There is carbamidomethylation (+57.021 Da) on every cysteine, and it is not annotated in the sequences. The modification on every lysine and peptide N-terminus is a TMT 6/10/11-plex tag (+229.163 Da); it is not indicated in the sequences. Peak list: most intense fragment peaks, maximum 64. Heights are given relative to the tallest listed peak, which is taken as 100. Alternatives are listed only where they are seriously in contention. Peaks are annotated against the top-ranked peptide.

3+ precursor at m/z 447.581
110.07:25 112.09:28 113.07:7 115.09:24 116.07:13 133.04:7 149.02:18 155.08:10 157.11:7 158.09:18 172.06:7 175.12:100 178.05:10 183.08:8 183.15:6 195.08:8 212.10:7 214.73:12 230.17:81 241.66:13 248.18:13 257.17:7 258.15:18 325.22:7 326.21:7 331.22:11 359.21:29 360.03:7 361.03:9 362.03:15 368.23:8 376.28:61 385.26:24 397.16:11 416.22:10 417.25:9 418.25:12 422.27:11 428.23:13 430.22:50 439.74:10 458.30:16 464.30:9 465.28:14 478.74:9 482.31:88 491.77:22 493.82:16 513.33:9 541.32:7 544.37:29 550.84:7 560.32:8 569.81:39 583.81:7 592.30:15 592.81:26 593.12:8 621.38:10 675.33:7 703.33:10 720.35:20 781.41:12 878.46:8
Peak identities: nothing assigned
Assignment: unassigned
Measured neutral mass: 1339.721 Da

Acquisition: The protein sample was treated with trypsin for digestion.